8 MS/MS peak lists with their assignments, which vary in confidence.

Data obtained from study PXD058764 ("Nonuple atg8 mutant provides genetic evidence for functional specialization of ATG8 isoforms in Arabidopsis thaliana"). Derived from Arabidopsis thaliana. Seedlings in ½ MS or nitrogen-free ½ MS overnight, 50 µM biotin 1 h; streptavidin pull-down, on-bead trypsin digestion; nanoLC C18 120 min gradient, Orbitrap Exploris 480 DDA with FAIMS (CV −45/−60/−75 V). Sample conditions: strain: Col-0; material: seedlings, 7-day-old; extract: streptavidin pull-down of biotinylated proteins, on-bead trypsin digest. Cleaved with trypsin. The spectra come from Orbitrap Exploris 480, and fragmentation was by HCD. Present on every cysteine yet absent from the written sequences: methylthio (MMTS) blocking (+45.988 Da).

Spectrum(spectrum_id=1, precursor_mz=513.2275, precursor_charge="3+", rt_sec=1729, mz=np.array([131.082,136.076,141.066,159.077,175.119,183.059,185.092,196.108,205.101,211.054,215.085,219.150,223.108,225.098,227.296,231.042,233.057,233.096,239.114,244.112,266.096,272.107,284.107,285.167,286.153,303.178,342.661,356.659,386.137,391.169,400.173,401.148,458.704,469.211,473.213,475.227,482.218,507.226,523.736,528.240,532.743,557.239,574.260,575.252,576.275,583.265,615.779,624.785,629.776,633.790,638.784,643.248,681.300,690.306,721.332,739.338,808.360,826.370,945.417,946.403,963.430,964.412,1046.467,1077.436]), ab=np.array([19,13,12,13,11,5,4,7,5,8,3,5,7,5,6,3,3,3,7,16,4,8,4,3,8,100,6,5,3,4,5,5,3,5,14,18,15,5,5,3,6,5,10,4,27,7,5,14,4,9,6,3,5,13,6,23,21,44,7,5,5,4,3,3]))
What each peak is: no assignments
Ranked matches: not identified
Precursor neutral mass: 1536.661 Da

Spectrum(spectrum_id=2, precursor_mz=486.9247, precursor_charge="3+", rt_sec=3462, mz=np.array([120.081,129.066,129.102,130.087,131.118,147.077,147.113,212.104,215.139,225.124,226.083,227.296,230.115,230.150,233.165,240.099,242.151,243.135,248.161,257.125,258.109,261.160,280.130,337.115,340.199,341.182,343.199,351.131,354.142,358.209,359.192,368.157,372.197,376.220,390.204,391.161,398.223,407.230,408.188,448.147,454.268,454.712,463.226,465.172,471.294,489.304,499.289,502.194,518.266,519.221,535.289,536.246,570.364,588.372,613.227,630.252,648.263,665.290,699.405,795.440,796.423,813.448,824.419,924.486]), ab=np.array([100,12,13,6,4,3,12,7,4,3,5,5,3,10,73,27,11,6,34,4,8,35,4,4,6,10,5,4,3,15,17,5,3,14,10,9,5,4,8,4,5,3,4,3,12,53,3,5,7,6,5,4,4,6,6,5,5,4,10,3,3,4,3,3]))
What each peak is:
y1 +K: 147.113
y2 +T: 248.161
y3 +Q: 376.220
y4 +L: 489.304
y5 +V: 588.372
y7 +N[Ammonia-loss]Q: 813.448
y7++: 407.230
y9++ +QQ: 535.289
b2 +FL: 261.160
b3 +E: 390.204
b4 +Q: 518.266
y1-H2O: 129.102
y1-NH3: 130.087
y2-H2O: 230.150
y3-H2O: 358.209
y3-NH3: 359.192
y4-H2O: 471.294
y5-H2O: 570.364
y6-NH3: 699.405
y7-H2O: 795.440
y7-NH3: 796.423
y7-H2O++: 398.223
y8-NH3: 924.486
b3-H2O: 372.197
a2: 233.165
int(QT-H2O): 212.104
int(LE-CO): 215.139
int(LE-H2O): 225.124
int(QN[Ammonia-loss]): 226.083
int(QT): 230.115
int(EQ-H2O): 240.099
int(LQ): 242.151
int(LE): 243.135
int(QQ): 257.125
int(EQ): 258.109
int(LQT): 343.199
int(QQN[Ammonia-loss]): 354.142
imm. F: 120.081
Ranked matches:
1. FLEQQN[Ammonia-loss]QVLQTK, 40%
2. FLEQQNQ[Ammonia-loss]VLQTK, 35%
The fragments leave the site open.
Precursor neutral mass: 1457.752 Da

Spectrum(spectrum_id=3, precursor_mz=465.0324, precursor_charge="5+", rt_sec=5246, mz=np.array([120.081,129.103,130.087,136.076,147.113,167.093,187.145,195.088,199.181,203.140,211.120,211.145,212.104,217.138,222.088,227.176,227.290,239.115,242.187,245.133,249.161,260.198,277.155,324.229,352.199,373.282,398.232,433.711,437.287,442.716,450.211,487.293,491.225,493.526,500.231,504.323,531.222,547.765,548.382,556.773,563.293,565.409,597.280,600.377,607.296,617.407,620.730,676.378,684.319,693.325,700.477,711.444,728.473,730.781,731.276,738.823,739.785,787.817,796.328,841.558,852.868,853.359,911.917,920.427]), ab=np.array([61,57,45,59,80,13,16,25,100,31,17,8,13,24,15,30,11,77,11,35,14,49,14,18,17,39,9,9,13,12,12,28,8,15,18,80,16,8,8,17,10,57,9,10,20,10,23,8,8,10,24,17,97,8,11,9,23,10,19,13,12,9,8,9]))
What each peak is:
y1 +K: 147.113
y2 +I: 260.198
y3 +L: 373.282
y3++: 187.145
y4 +M: 504.323
y5 +I: 617.407
y8++ +D[Cation:K]ND: 500.231
y9++ +L: 556.773
y10++ +T: 607.296
b2 +II: 227.176
b6: 676.378
b15++: 852.868
y1-H2O: 129.103
y1-NH3: 130.087
y2-H2O: 242.187
y4-NH3: 487.293
y5-NH3: 600.377
y8-H2O++: 491.225
y12-NH3++: 684.319
y16-NH3++: 920.427
a2: 199.181
int(TH-CO): 211.120
int(PN): 212.104
int(IM-CO): 217.138
int(TH): 239.115
int(IM): 245.133
int(ITH): 352.199
int(THPN): 450.211
imm. F: 120.081
Ranked matches:
1. IITHPNFNGNTLDNDIMLIK, carrying a potassium ion in place of a proton (+37.956 Da) at an undetermined site, 90%
Precursor neutral mass: 2320.126 Da

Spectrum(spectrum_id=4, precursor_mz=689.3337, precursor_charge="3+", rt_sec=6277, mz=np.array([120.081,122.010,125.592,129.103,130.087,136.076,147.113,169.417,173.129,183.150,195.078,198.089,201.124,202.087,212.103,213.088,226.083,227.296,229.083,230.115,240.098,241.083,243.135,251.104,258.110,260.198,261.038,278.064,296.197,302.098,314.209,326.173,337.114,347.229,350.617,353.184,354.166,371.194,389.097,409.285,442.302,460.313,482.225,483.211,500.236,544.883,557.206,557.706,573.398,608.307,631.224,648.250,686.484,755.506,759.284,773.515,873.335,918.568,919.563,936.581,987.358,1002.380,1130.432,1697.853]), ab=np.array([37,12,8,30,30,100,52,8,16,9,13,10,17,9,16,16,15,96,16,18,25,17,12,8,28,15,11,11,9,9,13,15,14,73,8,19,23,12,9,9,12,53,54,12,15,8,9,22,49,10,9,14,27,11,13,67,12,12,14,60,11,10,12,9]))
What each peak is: no assignments
Ranked matches: none found
Precursor neutral mass: 2064.979 Da

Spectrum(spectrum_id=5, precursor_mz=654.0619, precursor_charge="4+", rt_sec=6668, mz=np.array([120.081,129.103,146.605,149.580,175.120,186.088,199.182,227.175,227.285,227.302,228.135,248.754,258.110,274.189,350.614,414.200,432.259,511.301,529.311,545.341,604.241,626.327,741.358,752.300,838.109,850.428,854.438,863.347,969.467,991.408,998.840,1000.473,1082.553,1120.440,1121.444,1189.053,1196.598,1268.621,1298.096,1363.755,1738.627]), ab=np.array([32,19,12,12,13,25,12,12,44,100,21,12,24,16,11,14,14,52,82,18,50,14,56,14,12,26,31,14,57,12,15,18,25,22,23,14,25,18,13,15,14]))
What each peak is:
y1 +R: 175.120
y2 +V: 274.189
y4 +SA: 432.259
y5 +P: 529.311
y6 +D[Dehydrated]: 626.327
y7 +D: 741.358
y8 +L: 854.438
y9 +D: 969.467
y10 +L: 1082.553
y11 +N: 1196.598
b6: 604.241
b8 +MQ: 863.347
b10 +AG: 991.408
b11 +E: 1120.440
y5-H2O: 511.301
int(GQ): 186.088
int(LI-CO): 199.182
int(LI): 227.175
int(NL): 228.135
int(AGE): 258.110
int(ANLD): 414.200
b11 isotope: 1121.444
Ranked matches:
1. MSEGQAMQAGELIANLDLDD[Dehydrated]PSAVR, 75%
2. MSEGQAMQAGELIANLDLDDPS[Dehydrated]AVR, 10%
The fragments leave the site open.
Precursor neutral mass: 2612.218 Da

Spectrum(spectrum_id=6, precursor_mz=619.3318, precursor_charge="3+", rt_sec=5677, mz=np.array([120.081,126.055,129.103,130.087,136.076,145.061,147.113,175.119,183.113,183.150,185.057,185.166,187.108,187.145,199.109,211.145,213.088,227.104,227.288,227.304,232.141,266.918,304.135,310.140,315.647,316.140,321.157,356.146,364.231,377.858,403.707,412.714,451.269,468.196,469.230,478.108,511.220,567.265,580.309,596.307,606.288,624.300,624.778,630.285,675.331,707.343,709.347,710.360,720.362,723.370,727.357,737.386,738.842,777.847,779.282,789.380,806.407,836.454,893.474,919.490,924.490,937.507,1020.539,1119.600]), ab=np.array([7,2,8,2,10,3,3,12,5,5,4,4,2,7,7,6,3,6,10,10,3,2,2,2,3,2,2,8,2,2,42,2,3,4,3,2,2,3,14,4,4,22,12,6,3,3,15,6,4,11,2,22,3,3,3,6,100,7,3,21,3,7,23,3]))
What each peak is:
y1 +R: 175.119
y3 +IY: 451.269
y4 +E: 580.309
y5 +E: 709.347
y6 +P: 806.407
y6++: 403.707
y7 +I: 919.490
y8 +T: 1020.539
y9 +V: 1119.600
b2 +IP: 211.145
b6: 624.300
b7 +L: 737.386
b8 +V: 836.454
b9 +T: 937.507
y2-NH3: 321.157
y6-NH3: 789.380
b6-H2O: 606.288
b7-NH3: 720.362
a2: 183.150
a6: 596.307
int(PE-CO): 199.109
int(PN[Deamidated]): 213.088
int(PE): 227.104
int(PPN[Deamidated]): 310.140
int(PEE): 356.146
int(IPEE): 469.230
int(PPN[Deamidated]SN): 511.220
imm. Y: 136.076
Ranked matches:
1. IPPN[Deamidated]SNLVTIPEEIYR, 50%
2. IPPNSN[Deamidated]LVTIPEEIYR, 45%
The fragments leave the site open.
Precursor neutral mass: 1854.974 Da

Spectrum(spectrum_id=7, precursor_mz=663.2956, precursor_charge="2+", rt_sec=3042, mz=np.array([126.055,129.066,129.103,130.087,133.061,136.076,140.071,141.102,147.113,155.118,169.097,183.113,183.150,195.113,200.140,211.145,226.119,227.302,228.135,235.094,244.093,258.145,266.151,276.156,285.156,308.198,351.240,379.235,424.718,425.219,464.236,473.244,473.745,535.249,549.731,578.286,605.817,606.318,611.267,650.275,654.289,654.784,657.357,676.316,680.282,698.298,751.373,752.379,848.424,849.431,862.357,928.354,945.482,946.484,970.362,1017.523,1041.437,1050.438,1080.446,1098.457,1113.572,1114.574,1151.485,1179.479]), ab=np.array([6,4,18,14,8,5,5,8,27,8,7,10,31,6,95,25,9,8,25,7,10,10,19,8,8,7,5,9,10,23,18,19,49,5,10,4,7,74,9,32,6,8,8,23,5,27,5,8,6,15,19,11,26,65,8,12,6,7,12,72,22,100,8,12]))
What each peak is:
y1 +K: 147.113
y2 +E: 276.156
y4 +TS: 464.236
y6 +PD: 676.316
y8 +D[Cation:Na]D: 928.354
y9 +L: 1041.437
y10 +G: 1098.457
y10++: 549.731
b2 +NI: 228.135
b3 +G: 285.156
b5 +LD[Cation:Na]: 535.249
b6 +D: 650.275
b8 +PD: 862.357
b10 +TS: 1050.438
b11 +E: 1179.479
y1-H2O: 129.103
y1-NH3: 130.087
y2-H2O: 258.145
y10-H2O: 1080.446
a2: 200.140
a11: 1151.485
precursor-H2O++: 654.289
precursor-NH3++: 654.784
Ranked matches:
1. NIGLDDPDTSEK with a sodium ion in place of a proton (+21.982 Da) (unlocalised), 90%
Precursor neutral mass: 1324.577 Da

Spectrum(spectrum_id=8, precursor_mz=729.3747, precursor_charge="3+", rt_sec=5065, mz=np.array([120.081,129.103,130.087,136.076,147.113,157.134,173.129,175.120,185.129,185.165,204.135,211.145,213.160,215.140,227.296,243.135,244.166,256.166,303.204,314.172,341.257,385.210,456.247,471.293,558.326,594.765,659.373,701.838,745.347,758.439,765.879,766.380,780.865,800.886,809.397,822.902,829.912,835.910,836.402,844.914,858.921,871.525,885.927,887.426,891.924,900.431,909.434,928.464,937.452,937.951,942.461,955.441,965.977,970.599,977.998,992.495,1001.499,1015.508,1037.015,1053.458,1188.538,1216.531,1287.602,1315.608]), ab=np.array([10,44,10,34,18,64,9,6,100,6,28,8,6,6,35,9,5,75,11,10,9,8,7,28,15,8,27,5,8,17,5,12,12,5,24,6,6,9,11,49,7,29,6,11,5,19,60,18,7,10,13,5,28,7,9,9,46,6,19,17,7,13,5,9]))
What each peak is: no assignments
Ranked matches: unknown
Precursor neutral mass: 2185.102 Da